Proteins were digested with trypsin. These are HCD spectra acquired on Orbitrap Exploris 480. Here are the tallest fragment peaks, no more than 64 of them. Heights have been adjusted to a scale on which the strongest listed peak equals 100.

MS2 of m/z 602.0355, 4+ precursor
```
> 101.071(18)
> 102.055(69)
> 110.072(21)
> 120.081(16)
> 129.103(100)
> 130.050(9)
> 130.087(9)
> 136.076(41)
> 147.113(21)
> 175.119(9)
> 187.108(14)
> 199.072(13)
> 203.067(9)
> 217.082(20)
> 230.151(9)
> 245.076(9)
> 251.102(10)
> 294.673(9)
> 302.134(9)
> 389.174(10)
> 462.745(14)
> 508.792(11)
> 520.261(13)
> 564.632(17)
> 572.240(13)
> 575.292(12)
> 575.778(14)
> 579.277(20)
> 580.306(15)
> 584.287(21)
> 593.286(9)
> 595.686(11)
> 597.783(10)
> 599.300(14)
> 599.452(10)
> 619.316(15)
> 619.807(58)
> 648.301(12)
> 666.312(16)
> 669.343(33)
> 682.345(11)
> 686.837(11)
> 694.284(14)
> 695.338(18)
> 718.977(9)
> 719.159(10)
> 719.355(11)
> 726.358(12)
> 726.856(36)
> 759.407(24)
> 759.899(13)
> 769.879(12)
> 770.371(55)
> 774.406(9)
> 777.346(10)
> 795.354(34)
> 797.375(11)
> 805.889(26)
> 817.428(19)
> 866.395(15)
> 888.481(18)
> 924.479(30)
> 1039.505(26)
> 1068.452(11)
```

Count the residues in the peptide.
The peptide has 22 residues.

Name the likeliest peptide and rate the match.
TKDYASEASDVAQN(deam)TKDYAAQK
Probability correct: 0.99

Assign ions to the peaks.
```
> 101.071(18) [imm. Q]
> 102.055(69) [imm. E]
> 110.072(21) [n/a]
> 120.081(16) [n/a]
> 129.103(100) [y1-H2O]
> 130.050(9) [n/a]
> 130.087(9) [y1-NH3]
> 136.076(41) [imm. Y]
> 147.113(21) [y1]
> 175.119(9) [n/a]
> 187.108(14) [n/a]
> 199.072(13) [int SE-H2O]
> 203.067(9) [int SD]
> 217.082(20) [int SE]
> 230.151(9) [b2]
> 245.076(9) [n/a]
> 251.102(10) [n/a]
> 294.673(9) [n/a]
> 302.134(9) [int SDV]
> 389.174(10) [b7-H2O++]
> 462.745(14) [y8++]
> 508.792(11) [n/a]
> 520.261(13) [y9++]
> 564.632(17) [n/a]
> 572.240(13) [n/a]
> 575.292(12) [n/a]
> 575.778(14) [y10-NH3++]
> 579.277(20) [b5]
> 580.306(15) [y5]
> 584.287(21) [y10++]
> 593.286(9) [n/a]
> 595.686(11) [n/a]
> 597.783(10) [p-NH3++++]
> 599.300(14) [n/a]
> 599.452(10) [n/a]
> 619.316(15) [n/a]
> 619.807(58) [y11++]
> 648.301(12) [b6-H2O]
> 666.312(16) [b6]
> 669.343(33) [y12++]
> 682.345(11) [n/a]
> 686.837(11) [n/a]
> 694.284(14) [n/a]
> 695.338(18) [y6]
> 718.977(9) [n/a]
> 719.159(10) [n/a]
> 719.355(11) [n/a]
> 726.358(12) [n/a]
> 726.856(36) [y13++]
> 759.407(24) [n/a]
> 759.899(13) [n/a]
> 769.879(12) [n/a]
> 770.371(55) [y14++]
> 774.406(9) [n/a]
> 777.346(10) [b7-H2O]
> 795.354(34) [b7]
> 797.375(11) [y15-NH3++]
> 805.889(26) [y15++]
> 817.428(19) [n/a]
> 866.395(15) [b8]
> 888.481(18) [n/a]
> 924.479(30) [y8]
> 1039.505(26) [y9]
> 1068.452(11) [b10]
```